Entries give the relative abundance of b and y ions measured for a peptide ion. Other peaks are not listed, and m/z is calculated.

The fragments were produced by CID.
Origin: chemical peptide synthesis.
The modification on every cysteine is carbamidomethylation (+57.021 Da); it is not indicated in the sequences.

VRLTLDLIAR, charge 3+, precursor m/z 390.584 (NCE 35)
(175.119, 300) y_1
(180.124, 700) y_3^2
(185.134, 100) b_3^2
(235.658, 100) b_4^2
(236.666, 2800) y_4^2
(246.156, 9599) y_2
(256.177, 300) b_2
(292.200, 1100) b_5^2
(294.179, 2199) y_5^2
(349.713, 4699) b_6^2
(350.721, 1999) y_6^2
(359.240, 9599) y_3
(369.261, 600) b_3
(406.255, 9999) b_7^2
(462.797, 3300) b_8^2
(470.309, 900) b_4
(472.324, 3300) y_4
(498.316, 400) b_9^2
(583.393, 2700) b_5
(587.351, 2300) y_5
(698.420, 2800) b_6
(700.435, 200) y_6
(811.504, 1800) b_7

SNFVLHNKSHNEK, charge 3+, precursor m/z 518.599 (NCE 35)
(202.082, 1999) b_2
(276.155, 100) y_2
(307.648, 300) y_5^2
(349.151, 1100) b_3
(349.685, 300) b_6^2
(371.696, 200) y_6^2
(390.198, 400) y_3
(428.717, 1500) y_7^2
(448.219, 600) b_4
(470.754, 300) b_8^2
(497.247, 2099) y_8^2
(527.257, 300) y_4
(553.789, 3701) y_9^2
(561.303, 400) b_5
(582.799, 300) b_10^2
(603.323, 7299) y_10^2
(614.289, 900) y_5
(639.821, 300) b_11^2
(676.857, 9999) y_11^2
(698.362, 400) b_6
(704.342, 2300) b_12^2
(733.879, 800) y_12^2
(812.405, 100) b_7
(856.427, 200) y_7
(940.500, 100) b_8

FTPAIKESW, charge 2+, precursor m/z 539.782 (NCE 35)
(205.097, 200) y_1
(249.123, 1200) b_2
(415.724, 9999) y_7^2
(417.213, 100) b_4
(530.297, 300) b_5
(549.267, 200) y_4
(662.351, 200) y_5
(830.441, 3300) y_7
(874.467, 300) b_8

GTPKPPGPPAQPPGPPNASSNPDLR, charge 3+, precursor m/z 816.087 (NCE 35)
(288.203, 500) y_2
(500.283, 200) y_4
(514.780, 100) b_11^2
(563.306, 100) b_12^2
(584.291, 800) y_11^2
(614.326, 100) y_5
(640.343, 200) b_14^2
(661.328, 100) y_13^2
(688.870, 200) b_15^2
(701.358, 400) y_6
(709.855, 9999) y_14^2
(773.884, 200) y_15^2
(788.390, 400) y_7
(794.418, 300) b_17^2
(829.936, 100) b_18^2
(859.427, 200) y_8
(873.452, 100) b_19^2
(900.494, 300) b_10
(906.455, 300) y_18^2
(973.470, 200) y_9
(1028.552, 3300) b_11
(1032.019, 1899) y_21^2
(1070.522, 300) y_10
(1080.029, 1500) b_23^2
(1096.066, 100) y_22^2
(1136.572, 100) b_24^2
(1144.593, 300) y_23^2
(1167.575, 300) y_11
(1224.597, 200) y_12
(1279.679, 300) b_14
(1321.650, 500) y_13
(1418.702, 500) y_14

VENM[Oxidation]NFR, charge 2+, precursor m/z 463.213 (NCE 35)
(175.119, 500) y_1
(229.118, 3701) b_2
(322.187, 700) y_2
(343.161, 300) b_3
(349.158, 2700) y_5^2
(413.679, 1999) y_6^2
(436.230, 1100) y_3
(490.197, 300) b_4
(583.266, 800) y_4
(604.240, 300) b_5
(697.309, 9999) y_5
(751.308, 200) b_6
(826.351, 900) y_6

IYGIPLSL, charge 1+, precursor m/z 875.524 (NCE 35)
(334.176, 300) b_3
(429.271, 9999) y_4
(447.260, 300) b_4
(542.355, 200) y_5
(544.313, 400) b_5
(599.376, 300) y_6
(657.397, 1000) b_6
(744.429, 1200) b_7
(762.440, 200) y_7

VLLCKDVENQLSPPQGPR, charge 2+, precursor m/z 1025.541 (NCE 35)
(329.193, 200) y_3
(486.274, 300) b_4
(554.305, 500) y_5
(614.369, 200) b_5
(651.357, 9999) y_6
(729.396, 600) b_6
(738.389, 3300) y_7
(782.908, 500) y_14^2
(828.465, 800) b_7
(851.473, 1200) y_8
(862.923, 900) y_15^2
(919.465, 1300) y_16^2
(957.507, 1000) b_8
(976.007, 200) y_17^2
(979.532, 700) y_9
(1071.550, 300) b_9
(1093.575, 1899) y_10
(1199.609, 300) b_10
(1222.617, 1600) y_11
(1312.693, 1100) b_11
(1321.686, 1100) y_12
(1399.725, 3899) b_12
(1436.713, 1500) y_13
(1496.778, 100) b_13
(1564.808, 300) y_14
(1721.889, 400) b_15
(1724.839, 200) y_15

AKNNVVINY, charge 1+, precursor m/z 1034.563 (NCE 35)
(296.124, 100) y_2
(409.208, 200) y_3
(428.225, 300) b_4
(508.277, 200) y_4
(527.294, 1999) b_5
(607.345, 400) y_5
(626.362, 4899) b_6
(721.388, 600) y_6
(739.446, 9999) b_7
(835.431, 900) y_7
(853.489, 5600) b_8
(963.526, 200) y_8

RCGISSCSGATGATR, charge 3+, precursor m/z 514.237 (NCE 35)
(175.119, 476) y_1
(187.584, 238) b_3^2
(244.126, 238) b_4^2
(253.140, 952) y_5^2
(276.167, 1190) y_2
(287.642, 238) b_5^2
(288.659, 357) y_6^2
(317.139, 476) b_2
(331.158, 952) b_6^2
(347.204, 1666) y_3
(360.685, 952) y_8^2
(374.160, 238) b_3
(404.225, 9760) y_4
(411.173, 2976) b_7^2
(440.701, 1548) y_9^2
(454.689, 4880) b_8^2
(483.200, 3332) b_9^2
(484.217, 2024) y_10^2
(487.245, 2619) b_4
(505.273, 9999) y_5
(518.719, 714) b_10^2
(527.733, 833) y_11^2
(569.242, 8451) b_11^2
(574.277, 1548) b_5
(576.310, 2380) y_6
(584.275, 357) y_12^2
(597.753, 1786) b_12^2
(612.786, 476) y_13^2
(633.331, 5834) y_7
(661.309, 1786) b_6
(683.796, 1310) b_14^2
(692.801, 476) y_14^2
(720.363, 3095) y_8
(821.339, 1548) b_7
(880.394, 119) y_9
(908.371, 714) b_8
(965.393, 357) b_9
(1036.430, 357) b_10

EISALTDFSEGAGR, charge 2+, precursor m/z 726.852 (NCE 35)
(232.140, 500) y_2
(243.134, 200) b_2
(303.178, 400) y_3
(330.166, 100) b_3
(360.199, 1600) y_4
(362.175, 100) y_7^2
(401.203, 700) b_4
(470.212, 200) y_9^2
(489.242, 1000) y_5
(514.287, 1500) b_5
(526.754, 700) y_10^2
(562.273, 500) y_11^2
(576.274, 2300) y_6
(605.789, 1600) y_12^2
(615.335, 700) b_6
(662.331, 9999) y_13^2
(723.342, 200) y_7
(838.369, 3798) y_8
(877.430, 900) b_8
(939.417, 6899) y_9
(964.462, 400) b_9
(1052.501, 1999) y_10
(1093.505, 500) b_10
(1123.538, 700) y_11
(1150.526, 200) b_11
(1210.570, 1800) y_12
(1221.563, 800) b_12
(1278.585, 200) b_13
(1323.654, 2600) y_13